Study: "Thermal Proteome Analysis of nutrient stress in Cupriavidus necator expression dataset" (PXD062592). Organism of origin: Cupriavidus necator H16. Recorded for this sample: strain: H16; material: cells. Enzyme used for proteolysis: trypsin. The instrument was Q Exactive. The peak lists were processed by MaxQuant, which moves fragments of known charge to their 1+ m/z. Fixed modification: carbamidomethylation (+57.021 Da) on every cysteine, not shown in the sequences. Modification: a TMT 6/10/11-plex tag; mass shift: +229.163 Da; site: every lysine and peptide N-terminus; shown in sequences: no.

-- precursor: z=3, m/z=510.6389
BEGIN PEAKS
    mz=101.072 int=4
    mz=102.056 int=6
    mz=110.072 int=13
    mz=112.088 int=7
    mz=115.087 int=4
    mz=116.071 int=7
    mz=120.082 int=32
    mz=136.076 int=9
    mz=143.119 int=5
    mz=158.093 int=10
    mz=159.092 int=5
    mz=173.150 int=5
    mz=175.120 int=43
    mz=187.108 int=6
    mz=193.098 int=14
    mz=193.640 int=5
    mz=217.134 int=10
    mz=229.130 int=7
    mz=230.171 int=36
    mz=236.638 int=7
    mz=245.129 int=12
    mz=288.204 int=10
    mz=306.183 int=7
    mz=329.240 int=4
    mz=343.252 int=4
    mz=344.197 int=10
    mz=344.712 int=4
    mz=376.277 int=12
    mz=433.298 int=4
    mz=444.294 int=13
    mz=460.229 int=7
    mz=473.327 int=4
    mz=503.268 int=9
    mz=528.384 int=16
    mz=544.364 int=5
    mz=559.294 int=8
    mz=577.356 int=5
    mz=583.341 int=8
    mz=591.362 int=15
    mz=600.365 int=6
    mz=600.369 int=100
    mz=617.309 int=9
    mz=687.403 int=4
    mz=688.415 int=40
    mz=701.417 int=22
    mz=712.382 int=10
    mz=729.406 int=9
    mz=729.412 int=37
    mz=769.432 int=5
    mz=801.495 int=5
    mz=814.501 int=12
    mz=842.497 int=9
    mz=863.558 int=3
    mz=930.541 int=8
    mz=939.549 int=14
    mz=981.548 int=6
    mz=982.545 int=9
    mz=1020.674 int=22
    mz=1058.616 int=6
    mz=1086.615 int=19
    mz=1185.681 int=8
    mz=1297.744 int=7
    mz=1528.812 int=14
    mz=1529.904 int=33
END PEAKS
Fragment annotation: {"y1": 175.120, "y4": 444.294, "y5": 591.362, "y6": 688.415, "y6^2": 344.712, "y7": 801.495, "y8": 930.541, "b1^2": 193.640, "b3": 600.365, "b4": 729.412, "b5": 842.497, "b6": 939.549, "b7": 1086.615, "b8": 1185.681, "y1-NH3": 158.093, "y2-NH3": 229.130, "b3-NH3": 583.341, "b4-NH3": 712.382, "a4": 701.417, "a5": 814.501, "a7": 1058.616, "prec": 1529.904, "PFV internal": 344.197, "E immonium": 102.056, "R-NH3 immonium": 112.088, "F immonium": 120.082, "cleaved tag": 230.171}
Suggested sequence: RVDEIPFVVAR
Confidence: secure
Lower-ranked matches: nothing close
Calculated mass: 1528.8929 Da
Error: +1.3 ppm
Share of listed intensity explained: 52%
From protein: Aconitate hydratase (acnA, Q0K8F1)
Taxon: Cupriavidus necator
Precursor neutral mass: 1528.895 Da
Termini: one end was not made by the enzyme
Stretches of unproven order: V2-D3, V9-A10